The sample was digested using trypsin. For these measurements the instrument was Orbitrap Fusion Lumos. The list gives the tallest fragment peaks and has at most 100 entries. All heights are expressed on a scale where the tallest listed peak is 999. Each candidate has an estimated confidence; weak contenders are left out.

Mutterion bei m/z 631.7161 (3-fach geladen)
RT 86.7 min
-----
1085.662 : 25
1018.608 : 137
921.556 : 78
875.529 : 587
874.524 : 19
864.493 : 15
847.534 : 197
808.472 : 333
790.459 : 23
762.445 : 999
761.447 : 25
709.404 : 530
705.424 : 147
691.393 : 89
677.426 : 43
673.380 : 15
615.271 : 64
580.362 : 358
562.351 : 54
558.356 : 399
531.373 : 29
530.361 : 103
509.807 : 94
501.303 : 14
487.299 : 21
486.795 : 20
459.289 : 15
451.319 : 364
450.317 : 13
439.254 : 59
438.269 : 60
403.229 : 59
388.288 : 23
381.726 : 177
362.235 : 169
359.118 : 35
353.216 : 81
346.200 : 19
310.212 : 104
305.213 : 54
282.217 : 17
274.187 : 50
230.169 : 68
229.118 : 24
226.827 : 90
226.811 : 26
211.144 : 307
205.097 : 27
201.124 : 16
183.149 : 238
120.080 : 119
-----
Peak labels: 451.319 is y1 +K[+304.2071] | 580.362 is y2 +E | 709.404 is y3 +E | 808.472 is y4 +V | 921.556 is y5 +L | 1018.608 is y6 +P | 509.807 is y6(2+) | 362.235 is b1 +[+304.2071]-G | 459.289 is b2 +P | 558.356 is b3 +V | 705.424 is b4 +F | 762.445 is b5 +G | 875.529 is b6 +L | 1085.662 is b8 +PL | 562.351 is y2-H2O | 691.393 is y3-H2O | 346.200 is y3-H2O(2+) | 790.459 is y4-H2O | 530.361 is a3 | 677.426 is a4 | 847.534 is a6 | 183.149 is internal-LP-CO | 201.124 is internal-VE-CO | 205.097 is internal-FG | 211.144 is internal-LP | 229.118 is internal-VE | 310.212 is internal-PLV | 439.254 is internal-PLVE | 120.080 is F immonium | 305.213 is cleaved tag
Sequence: [+304.2071]-GPVFGLPLVEEK[+304.2071] (prob. 99%)
Formula: C77[13C]14H147N15[15N]4O23
Share of listed intensity explained: 86%
Backbone bonds with an ion: 11 of 11
Residues the ladder does not order: none